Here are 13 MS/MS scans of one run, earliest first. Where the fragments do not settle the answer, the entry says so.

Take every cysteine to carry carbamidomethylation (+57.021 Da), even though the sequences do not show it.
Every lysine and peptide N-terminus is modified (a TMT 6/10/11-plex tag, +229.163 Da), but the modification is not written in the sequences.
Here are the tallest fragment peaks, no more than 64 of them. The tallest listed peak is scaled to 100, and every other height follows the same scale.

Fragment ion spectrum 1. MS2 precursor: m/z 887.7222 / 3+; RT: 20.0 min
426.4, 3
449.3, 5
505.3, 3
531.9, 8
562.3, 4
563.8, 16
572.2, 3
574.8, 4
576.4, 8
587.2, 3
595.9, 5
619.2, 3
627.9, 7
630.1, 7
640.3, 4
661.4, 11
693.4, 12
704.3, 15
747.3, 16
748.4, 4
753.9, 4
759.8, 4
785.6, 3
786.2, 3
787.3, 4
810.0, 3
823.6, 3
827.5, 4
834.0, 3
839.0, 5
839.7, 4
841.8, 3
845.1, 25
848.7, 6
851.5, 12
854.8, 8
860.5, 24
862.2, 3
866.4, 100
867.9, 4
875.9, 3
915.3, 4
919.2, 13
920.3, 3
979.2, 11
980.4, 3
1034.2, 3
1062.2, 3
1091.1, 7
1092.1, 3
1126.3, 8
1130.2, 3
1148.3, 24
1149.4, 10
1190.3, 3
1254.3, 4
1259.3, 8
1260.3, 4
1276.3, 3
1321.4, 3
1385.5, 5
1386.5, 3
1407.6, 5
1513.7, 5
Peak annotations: 449.3 = y4 | 562.3 = y5 +L | 747.3 = y8 +GGA | 862.2 = y9 +D | 919.2 = y10 +G | 1148.3 = y13 +GGD | 574.8 = y13^2 | 1407.6 = y15 +MQ | 834.0 = y17^2 +MQ | 979.2 = y19^2 +M[Dioxidation]Q | 505.3 = b2 +M[Oxidation]Q | 576.4 = b3 +A | 563.8 = b7^2 | 1385.5 = b9 +QM | 693.4 = b9^2 | 1513.7 = b10 +Q | 704.3 = b4 or y15^2 | 748.4 = y8 isotope | 920.3 = y10 isotope | 1149.4 = y13 isotope | 1386.5 = b9 isotope
Candidate: M[Oxidation]QAQM[Dioxidation]QMQMQGGDGDGGALGHHV - likely; M[Oxidation]QAQMQM[Dioxidation]QMQGGDGDGGALGHHV - unlikely; MQAQM[Dioxidation]QM[Oxidation]QMQGGDGDGGALGHHV - unlikely
Localization is not certain.

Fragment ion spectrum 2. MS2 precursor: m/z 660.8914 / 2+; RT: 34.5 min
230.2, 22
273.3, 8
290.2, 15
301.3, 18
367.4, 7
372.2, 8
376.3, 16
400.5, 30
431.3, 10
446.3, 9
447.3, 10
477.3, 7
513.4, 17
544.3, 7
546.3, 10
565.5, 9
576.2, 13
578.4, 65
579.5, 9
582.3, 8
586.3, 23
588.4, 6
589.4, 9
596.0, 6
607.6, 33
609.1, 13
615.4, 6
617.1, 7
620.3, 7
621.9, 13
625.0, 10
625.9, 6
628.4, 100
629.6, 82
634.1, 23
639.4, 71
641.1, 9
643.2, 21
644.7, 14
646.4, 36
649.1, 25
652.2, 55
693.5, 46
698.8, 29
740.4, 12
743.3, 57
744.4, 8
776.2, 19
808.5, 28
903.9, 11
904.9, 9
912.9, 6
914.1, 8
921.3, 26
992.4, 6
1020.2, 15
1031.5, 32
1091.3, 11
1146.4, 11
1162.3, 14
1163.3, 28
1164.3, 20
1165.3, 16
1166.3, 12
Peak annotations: 376.3 = y1 +K | 477.3 = y2 +T | 578.4 = y3 +T | 693.5 = y4 +D | 808.5 = y5 +D | 301.3 = b1 +A | 400.5 = b2 +V | 513.4 = b3 +I | 628.4 = b4 +D | 743.3 = b5 +D | 273.3 = a1 | 372.2 = a2 | 652.2 = precursor-H2O^2 | 579.5 = y3 isotope | 744.4 = b5 isotope
Candidate: AVIDDTTK - confident
Modifications: only the fixed ones
Elemental formula: C52[13C]8H103N11[15N]2O19
Stretches of unproven order: none

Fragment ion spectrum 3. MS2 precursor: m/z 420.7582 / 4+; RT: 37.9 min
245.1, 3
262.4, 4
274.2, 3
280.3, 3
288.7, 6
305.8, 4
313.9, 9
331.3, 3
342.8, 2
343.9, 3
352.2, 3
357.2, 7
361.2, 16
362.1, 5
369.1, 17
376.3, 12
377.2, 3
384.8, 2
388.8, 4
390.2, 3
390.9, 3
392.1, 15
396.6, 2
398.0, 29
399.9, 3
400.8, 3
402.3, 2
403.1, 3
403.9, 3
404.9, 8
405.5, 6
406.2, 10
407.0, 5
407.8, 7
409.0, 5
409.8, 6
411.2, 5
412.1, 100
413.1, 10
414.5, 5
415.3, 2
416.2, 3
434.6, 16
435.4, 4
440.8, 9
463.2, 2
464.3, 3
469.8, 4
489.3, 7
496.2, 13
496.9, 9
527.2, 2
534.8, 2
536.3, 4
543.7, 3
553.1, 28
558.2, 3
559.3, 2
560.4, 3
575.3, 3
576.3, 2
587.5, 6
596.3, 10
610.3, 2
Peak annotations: nothing assigned
Candidate: unknown

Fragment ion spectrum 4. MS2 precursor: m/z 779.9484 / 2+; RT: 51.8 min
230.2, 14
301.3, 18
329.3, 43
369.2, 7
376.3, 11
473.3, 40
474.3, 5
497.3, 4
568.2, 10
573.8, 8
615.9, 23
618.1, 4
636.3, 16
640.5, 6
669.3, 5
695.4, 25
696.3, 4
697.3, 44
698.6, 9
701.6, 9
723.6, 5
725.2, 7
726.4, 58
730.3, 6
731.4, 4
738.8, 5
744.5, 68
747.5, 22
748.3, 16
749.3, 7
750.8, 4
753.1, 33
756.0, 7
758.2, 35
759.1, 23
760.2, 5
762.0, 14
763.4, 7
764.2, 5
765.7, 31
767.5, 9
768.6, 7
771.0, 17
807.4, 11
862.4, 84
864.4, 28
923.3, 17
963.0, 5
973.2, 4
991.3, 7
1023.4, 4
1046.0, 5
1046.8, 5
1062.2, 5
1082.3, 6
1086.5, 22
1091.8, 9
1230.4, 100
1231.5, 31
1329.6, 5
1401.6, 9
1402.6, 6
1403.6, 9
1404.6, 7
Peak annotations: 376.3 = y1 +K | 473.3 = y2 +P | 636.3 = y3 +Y | 765.7 = y4 +E | 862.4 = y5 +P | 991.3 = y6 +E | 1230.4 = y9 +PAA | 615.9 = y9^2 | 329.3 = b1 +V | 497.3 = b3 +PA | 568.2 = b4 +A | 697.3 = b5 +E | 923.3 = b7 +PE | 1086.5 = b8 +Y | 747.5 = y4-H2O | 301.3 = a1 | 669.3 = a5 | 771.0 = precursor-H2O^2 | 474.3 = y2 isotope | 1231.5 = y9 isotope
Candidate: VPAAEPEYPK - confident
Modifications: only the fixed ones
Elemental formula: C67[13C]8H117N13[15N]2O20
Stretches of unproven order: P2-A3

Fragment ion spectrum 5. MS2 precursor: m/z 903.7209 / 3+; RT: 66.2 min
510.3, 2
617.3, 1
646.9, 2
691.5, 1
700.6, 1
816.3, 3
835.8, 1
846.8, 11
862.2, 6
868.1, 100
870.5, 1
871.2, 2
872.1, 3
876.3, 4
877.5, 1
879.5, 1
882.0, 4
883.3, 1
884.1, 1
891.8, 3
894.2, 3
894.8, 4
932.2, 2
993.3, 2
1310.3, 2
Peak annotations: nothing assigned
Candidate: NSADGLNM[Oxidation]FDGTDSCYFHSGP[Oxidation]R - unlikely; NSADGLNM[Oxidation]FDGTDSCYFH[Oxidation]SGPR - unlikely
Localization is not certain.

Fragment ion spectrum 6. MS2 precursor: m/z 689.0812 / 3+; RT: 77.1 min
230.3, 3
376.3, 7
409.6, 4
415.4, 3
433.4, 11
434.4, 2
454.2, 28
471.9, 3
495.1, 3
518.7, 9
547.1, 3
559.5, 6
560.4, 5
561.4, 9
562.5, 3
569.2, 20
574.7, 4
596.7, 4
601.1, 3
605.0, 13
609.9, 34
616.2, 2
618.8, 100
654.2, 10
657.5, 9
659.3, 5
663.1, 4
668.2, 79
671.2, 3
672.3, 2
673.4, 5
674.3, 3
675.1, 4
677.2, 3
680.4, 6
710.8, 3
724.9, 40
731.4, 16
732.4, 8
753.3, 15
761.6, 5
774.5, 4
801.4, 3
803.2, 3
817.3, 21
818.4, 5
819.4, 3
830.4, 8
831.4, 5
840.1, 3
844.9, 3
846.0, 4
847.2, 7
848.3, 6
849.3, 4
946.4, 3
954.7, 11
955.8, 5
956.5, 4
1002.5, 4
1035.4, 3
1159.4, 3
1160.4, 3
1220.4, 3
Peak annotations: 376.3 = y1 +K | 433.4 = y2 +G | 561.4 = y3 +Q | 731.4 = y5 +IG | 830.4 = y6 +V | 454.2 = b4^2 | 518.7 = b5^2 +E | 569.2 = b6^2 +T | 618.8 = b7^2 +V | 668.2 = b8^2 +V | 724.9 = b9^2 +I | 753.3 = b10^2 +G | 817.3 = b11^2 +Q | 657.5 = y11-H2O^2 | 434.4 = y2 isotope | 562.5 = y3 isotope | 732.4 = y5 isotope | 831.4 = y6 isotope
Candidate: FKGDETVVIGQGK - confident
Modifications: only the fixed ones
Elemental formula: C85[13C]12H160N19[15N]3O26
Stretches of unproven order: F1-D4

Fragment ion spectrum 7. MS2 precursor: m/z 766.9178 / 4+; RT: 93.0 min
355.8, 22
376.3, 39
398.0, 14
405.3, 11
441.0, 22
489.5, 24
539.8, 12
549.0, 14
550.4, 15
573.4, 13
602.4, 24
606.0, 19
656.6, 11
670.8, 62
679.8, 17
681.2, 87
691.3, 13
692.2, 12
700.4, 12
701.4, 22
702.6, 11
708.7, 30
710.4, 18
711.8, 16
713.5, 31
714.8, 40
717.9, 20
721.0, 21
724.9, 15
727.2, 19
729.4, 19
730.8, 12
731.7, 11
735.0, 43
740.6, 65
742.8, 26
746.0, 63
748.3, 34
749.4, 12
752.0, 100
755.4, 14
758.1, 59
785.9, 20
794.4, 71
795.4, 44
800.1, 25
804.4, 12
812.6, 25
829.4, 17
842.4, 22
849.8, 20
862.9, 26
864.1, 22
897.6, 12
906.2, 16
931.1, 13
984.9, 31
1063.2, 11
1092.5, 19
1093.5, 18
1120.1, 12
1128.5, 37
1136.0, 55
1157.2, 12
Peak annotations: 376.3 = y1 +K | 550.4 = y3 +SS | 794.4 = y5 +PF | 748.3 = y9^2 | 812.6 = y10^2 +E | 862.9 = y11^2 +T | 984.9 = y13^2 +NE | 1092.5 = y15^2 +SE | 1128.5 = y16^2 +A | 573.4 = b3 +ELT | 710.4 = b4 +H | 355.8 = b4^2 | 405.3 = b5^2 +V | 441.0 = b6^2 +A | 549.0 = b8^2 +SE | 606.0 = b9^2 +N | 670.8 = b10^2 +E | 721.0 = b11^2 +T | 714.8 = b15^3 | 1136.0 = b16^2 +E | 795.4 = y5 isotope
Candidate: ELTHVASENETELKTEPFSSK at M+1 - probable; ELTHVASEN[Deamidated]ETELKTEPFSSK - unlikely
Either deamidation, or the instrument picked a heavier isotope.
Modifications: only the fixed ones
Elemental formula: C126[13C]12H222N29[15N]3O45
Stretches of unproven order: E1-T3, S7-E8, L13-T15, P17-F18

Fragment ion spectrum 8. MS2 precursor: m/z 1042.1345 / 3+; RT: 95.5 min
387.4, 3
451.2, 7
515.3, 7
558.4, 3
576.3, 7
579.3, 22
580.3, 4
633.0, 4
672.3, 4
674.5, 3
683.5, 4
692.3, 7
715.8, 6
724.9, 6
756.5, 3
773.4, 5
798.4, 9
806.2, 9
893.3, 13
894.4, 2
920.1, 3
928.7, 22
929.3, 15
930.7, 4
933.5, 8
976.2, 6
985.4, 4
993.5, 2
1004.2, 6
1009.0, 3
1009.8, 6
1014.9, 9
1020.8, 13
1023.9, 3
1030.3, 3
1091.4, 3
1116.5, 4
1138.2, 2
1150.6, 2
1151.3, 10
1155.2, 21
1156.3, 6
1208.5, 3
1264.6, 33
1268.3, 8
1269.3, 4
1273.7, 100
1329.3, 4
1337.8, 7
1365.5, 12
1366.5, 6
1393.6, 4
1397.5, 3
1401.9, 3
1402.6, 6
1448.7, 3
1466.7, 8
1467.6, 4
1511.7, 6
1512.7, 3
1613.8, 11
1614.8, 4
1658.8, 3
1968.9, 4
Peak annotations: 1155.2 = y9 | 1268.3 = y10 +I | 1397.5 = y11 +E | 1511.7 = y12 +N | 1658.8 = y13 +F | 930.7 = y15^2 +TT | 558.4 = b3 +EAQ | 672.3 = b4 +N | 773.4 = b5 +T | 933.5 = b6 +C | 1151.3 = b8 +AM[Oxidation] | 1264.6 = b9 +L | 1365.5 = b10 +T | 1466.7 = b11 +T | 1613.8 = b12 +F | 928.7 = b14^2 +NE | 985.4 = b15^2 +I | 1448.7 = b11-H2O | 798.4 = b12-H2O^2 | 1156.3 = y9 isotope | 1269.3 = y10 isotope | 1366.5 = b10 isotope | 1467.6 = b11 isotope | 1512.7 = y12 isotope | 1614.8 = b12 isotope
Candidate: EAQNTCAM[Oxidation]LTTFNEIDMSNIQEM[Dioxidation]R - possible; EAQNTCAM[Oxidation]LTTFNEIDM[Dioxidation]SNIQEMR - unlikely
Localization is not certain.

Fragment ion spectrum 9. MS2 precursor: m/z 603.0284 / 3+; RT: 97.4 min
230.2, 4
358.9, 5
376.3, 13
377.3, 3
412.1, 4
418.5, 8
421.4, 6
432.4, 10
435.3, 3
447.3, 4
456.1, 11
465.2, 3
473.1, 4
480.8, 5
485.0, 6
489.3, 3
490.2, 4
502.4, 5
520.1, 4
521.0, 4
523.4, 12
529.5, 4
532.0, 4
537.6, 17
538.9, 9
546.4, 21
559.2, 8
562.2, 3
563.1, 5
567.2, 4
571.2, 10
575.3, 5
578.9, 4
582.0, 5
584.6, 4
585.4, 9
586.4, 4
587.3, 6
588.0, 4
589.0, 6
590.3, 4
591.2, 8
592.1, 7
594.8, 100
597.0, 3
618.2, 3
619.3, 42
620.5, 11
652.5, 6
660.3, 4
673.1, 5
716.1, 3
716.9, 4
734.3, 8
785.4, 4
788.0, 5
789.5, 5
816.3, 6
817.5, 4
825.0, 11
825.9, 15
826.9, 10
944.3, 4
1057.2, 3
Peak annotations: 376.3 = y1 +K | 619.3 = y3 +GW | 734.3 = y4 +N[Deamidated] | 546.4 = y7^2 +FPI | 432.4 = b3^2 +EKF | 480.8 = b4^2 +P | 537.6 = b5^2 +I | 594.8 = b6^2 +N[Deamidated] | 377.3 = y1 isotope | 620.5 = y3 isotope
Candidate: EKFPIN[Deamidated]GWK - confident
Modifications: deamidation on N6
Elemental formula: C78[13C]12H138N15[15N]3O20
Stretches of unproven order: E1-K2, G7-W8

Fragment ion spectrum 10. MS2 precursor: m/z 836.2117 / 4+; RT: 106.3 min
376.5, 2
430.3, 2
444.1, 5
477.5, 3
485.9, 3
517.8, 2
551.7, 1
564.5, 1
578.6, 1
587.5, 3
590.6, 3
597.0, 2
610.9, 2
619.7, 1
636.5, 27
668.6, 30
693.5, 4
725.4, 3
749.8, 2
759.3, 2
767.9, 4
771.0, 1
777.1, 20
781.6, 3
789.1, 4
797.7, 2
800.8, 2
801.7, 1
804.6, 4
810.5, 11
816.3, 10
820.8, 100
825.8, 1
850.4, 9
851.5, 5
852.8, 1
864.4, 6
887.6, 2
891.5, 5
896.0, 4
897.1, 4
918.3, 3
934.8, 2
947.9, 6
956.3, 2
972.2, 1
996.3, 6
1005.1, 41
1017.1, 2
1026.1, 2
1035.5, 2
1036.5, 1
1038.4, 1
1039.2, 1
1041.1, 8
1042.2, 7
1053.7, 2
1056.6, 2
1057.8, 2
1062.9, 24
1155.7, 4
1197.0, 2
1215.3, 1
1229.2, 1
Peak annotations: 477.5 = y2 +TK | 590.6 = y3 +I | 850.4 = y5 +PY | 668.6 = y7^2 +KQ | 947.9 = y12^2 | 1005.1 = y13^2 +N[Deamidated] | 587.5 = b1 +K | 781.6 = b9^2 | 896.0 = b11^2 +ND | 851.5 = y5 isotope
Candidate: KLGEM[Oxidation]WNN[Deamidated]LNDSEKQPYITK - unlikely; KLGEM[Oxidation]WNNLN[Deamidated]DSEKQPYITK - unlikely; KLGEM[Oxidation]WNNLNDSEKQ[Deamidated]PYITK - unlikely; KLGEM[Oxidation]WN[Deamidated]NLNDSEKQPYITK - unlikely
Localization is not certain.

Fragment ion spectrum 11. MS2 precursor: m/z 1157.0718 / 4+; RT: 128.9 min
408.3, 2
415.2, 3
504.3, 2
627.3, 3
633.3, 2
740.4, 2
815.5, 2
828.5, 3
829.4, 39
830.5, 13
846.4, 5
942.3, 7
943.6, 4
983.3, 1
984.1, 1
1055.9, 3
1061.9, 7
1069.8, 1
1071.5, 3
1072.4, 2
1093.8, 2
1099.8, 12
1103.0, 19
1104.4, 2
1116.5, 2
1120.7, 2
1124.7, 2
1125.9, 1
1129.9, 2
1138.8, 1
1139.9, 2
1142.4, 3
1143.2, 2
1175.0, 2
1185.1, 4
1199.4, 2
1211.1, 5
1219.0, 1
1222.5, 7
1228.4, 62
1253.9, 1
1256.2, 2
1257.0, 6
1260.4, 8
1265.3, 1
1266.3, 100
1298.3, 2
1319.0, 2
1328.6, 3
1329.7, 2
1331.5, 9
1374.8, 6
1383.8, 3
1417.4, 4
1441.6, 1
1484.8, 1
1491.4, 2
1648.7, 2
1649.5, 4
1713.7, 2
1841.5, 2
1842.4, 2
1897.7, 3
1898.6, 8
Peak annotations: 633.3 = y3 +EQK | 829.4 = y5 +PV | 415.2 = y5^2 | 942.3 = y6 +I | 1071.5 = y7 +E | 1328.6 = y9 +EQ | 1103.0 = y17^2 | 815.5 = b3 +LKN[Deamidated] | 408.3 = b3^2 | 627.3 = b7^2 | 846.4 = b11^2 | 1211.1 = b18^2 | 1383.8 = b21^2 +SEE | 1061.9 = b25^3 | 1099.8 = b26^3 +I | 1713.7 = b27^2 +E | 1228.4 = b29^3 +QE | 1898.6 = b30^2 +I | 1266.3 = b30^3 | 1331.5 = b32^3 +PV | 1260.4 = b30-NH3^3 or b30-H2O^3 | 830.5 = y5 isotope | 1072.4 = y7 isotope | 1329.7 = y9 isotope
Candidate: LKN[Deamidated]GFPHPEPDCNPSEAASEESNSEIEQEIPVEQK at M+1 - probable
Modifications: deamidation on N3
Elemental formula: C190[13C]12H314N47[15N]3O71S
Stretches of unproven order: L1-N3, G4-H7, P8-D11, C12-A18, S19-E21, S22-E25, P31-V32, E33-K35

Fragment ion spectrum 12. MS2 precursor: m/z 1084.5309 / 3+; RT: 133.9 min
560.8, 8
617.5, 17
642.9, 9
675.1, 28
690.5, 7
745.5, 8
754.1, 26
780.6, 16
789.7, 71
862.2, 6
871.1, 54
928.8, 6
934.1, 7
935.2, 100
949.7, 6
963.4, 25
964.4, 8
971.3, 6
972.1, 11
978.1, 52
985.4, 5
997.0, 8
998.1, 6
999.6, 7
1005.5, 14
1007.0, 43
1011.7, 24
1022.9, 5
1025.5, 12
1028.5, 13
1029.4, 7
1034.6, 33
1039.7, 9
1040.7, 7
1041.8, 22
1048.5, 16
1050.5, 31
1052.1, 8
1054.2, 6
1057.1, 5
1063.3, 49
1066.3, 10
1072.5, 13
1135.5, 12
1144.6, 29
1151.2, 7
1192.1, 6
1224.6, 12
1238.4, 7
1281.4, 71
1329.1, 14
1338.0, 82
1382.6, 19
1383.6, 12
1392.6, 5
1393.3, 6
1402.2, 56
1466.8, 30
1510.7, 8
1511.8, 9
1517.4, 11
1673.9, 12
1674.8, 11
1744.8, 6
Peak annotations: 1511.8 = y14 | 560.8 = b6^2 | 617.5 = b7^2 +L | 675.1 = b8^2 +D | 754.1 = b10^2 +GT | 789.7 = b11^2 +A | 871.1 = b12^2 +Y | 935.2 = b13^2 +Q | 963.4 = b14^2 +G | 1007.0 = b15^2 +S | 1050.5 = b16^2 +S | 1144.6 = b18^2 +ST | 1224.6 = b19^2 +C | 1281.4 = b20^2 +I | 1338.0 = b21^2 +L | 1402.2 = b22^2 +Q[Deamidated] | 1466.8 = b23^2 +E | 1517.4 = b24^2 +T | 1048.5 = y9-NH3 | 1041.8 = b16-H2O^2 | 1393.3 = b22-H2O^2 | 1135.5 = y10-NH3 or b18-H2O^2 | 1329.1 = b21-NH3^2 or b21-H2O^2
Candidate: DKEAM[Oxidation]ALDGTAYQGSSSTCILQ[Deamidated]ETSL - probable
Modifications: oxidation on M5 and deamidation on Q22
Elemental formula: C130[13C]8H225N31[15N]2O52S2
Stretches of unproven order: D1-A6, G9-T10, S17-T18, S25-L26

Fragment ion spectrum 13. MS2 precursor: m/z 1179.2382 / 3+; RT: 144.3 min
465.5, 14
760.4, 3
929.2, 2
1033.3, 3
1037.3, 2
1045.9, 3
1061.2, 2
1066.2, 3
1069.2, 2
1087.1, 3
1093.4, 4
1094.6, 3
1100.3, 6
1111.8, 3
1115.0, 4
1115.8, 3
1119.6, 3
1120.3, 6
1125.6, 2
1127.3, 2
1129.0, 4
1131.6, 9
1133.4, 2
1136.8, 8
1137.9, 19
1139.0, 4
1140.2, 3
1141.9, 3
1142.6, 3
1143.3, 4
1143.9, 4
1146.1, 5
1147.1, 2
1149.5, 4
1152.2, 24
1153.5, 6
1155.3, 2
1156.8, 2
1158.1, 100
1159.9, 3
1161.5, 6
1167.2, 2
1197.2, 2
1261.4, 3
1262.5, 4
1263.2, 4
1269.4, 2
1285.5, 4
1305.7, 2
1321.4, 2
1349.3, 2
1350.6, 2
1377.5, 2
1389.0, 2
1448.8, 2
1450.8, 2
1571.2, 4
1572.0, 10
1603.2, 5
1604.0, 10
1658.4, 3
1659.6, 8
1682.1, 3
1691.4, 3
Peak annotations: 465.5 = y5^2 | 1285.5 = y9 | 1037.3 = y15^2 | 1137.9 = y17^2 +SL | 1261.4 = b9 | 1125.6 = b17^2
Candidate: TPYTM[Oxidation]SYGDSLYYNNAYGALDAYYKR at M+1 - possible; TPYTM[Oxidation]SYGDSLYYNN[Deamidated]AYGALDAYYKR - unlikely; TPYTM[Oxidation]SYGDSLYYN[Deamidated]NAYGALDAYYKR - unlikely
Either deamidation, or the instrument picked a heavier isotope.

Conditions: The sample comes from Homo sapiens. Recorded for this sample: run type: fraction series; material: hiPSC-derived pancreatic endocrine cells and adult pancreatic islets (mixed in TMT pool); extract: basic pH reversed-phase peptide fraction. Digestion was done with trypsin. Which instrument and fragmentation? Orbitrap Fusion and CID. Low-resolution MS/MS; allow 0.5 m/z on fragment masses.